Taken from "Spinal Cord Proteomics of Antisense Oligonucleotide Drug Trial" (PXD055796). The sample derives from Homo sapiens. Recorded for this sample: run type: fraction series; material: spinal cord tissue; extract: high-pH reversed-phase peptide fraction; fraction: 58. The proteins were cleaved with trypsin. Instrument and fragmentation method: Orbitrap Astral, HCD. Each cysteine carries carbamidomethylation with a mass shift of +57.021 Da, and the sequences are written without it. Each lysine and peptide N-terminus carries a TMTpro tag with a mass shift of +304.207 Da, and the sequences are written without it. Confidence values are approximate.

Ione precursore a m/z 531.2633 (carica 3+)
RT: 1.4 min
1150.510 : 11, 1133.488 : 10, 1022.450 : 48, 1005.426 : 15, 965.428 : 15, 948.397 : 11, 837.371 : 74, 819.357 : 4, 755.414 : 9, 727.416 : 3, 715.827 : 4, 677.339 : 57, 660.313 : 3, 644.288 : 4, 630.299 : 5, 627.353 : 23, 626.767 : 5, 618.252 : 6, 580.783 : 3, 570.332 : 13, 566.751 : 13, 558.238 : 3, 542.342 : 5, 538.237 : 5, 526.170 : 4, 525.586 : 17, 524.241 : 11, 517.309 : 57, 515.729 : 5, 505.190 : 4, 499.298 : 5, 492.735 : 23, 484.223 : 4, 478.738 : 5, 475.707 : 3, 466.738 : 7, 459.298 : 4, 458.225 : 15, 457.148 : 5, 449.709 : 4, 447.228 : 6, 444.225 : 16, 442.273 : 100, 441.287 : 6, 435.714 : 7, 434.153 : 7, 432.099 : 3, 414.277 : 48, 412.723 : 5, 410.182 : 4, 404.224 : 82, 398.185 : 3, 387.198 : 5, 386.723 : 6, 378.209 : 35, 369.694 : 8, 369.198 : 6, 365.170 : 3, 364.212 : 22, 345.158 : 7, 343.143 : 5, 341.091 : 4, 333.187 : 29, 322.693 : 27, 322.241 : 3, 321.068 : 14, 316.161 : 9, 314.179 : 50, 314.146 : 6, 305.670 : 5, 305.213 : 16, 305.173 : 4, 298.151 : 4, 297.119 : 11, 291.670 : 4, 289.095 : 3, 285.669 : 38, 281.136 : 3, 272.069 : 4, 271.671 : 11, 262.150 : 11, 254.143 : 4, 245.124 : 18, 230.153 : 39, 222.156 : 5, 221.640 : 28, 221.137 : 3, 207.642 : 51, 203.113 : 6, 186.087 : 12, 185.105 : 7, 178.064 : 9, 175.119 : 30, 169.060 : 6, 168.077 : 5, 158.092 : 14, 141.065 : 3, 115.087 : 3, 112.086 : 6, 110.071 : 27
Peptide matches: {"HQGQCCIAASR": 0.99}
Mods: only the fixed ones
Calculated monoisotopic mass: 1590.7680 Da
Mass error: +0.1 ppm
Share of listed intensity explained: 72%
Backbone bonds with an ion: 10 of 10
Cleavage: one end was not made by the enzyme
Order taken from the database: none
Assignments: y1 (175.119), y2 (262.150), y3 (333.187), y4 (404.224), y5 (517.309), y6 (677.339), y7 (837.371), y8 (965.428), y9 (1022.450), y10 (1150.510), b1 (442.273), b1 2+ (221.640), b2 (570.332), b2 2+ (285.669), b3 (627.353), b3 2+ (314.179), b4 (755.414), b4 2+ (378.209), b5 2+ (458.225), b6 2+ (538.237), b8 2+ (630.299), y1-NH3 (158.092), y2-NH3 (245.124), y3-NH3 (316.161), y4-NH3 (387.198), y5-H2O (499.298), y6-NH3 (660.313), y7-H2O (819.357), y7-H2O 2+ (410.182), y8-NH3 (948.397), y9-NH3 (1005.426), y10-NH3 (1133.488), y10-H2O 2+ (566.751), b3-H2O 2+ (305.173), b3-NH3 2+ (305.670), b4-NH3 2+ (369.694), b5-NH3 2+ (449.709), a1 (414.277), a2 (542.342), a4 (727.416), prec-NH3 3+ (525.586), internal QG (186.087), internal QC (289.095), internal QGQ (314.146), internal CC (321.068), internal CIA (345.158), internal CCI (434.153), internal CCIA (505.190), imm. H (110.071), imm. R-NH3 (112.086), tag ion (305.213)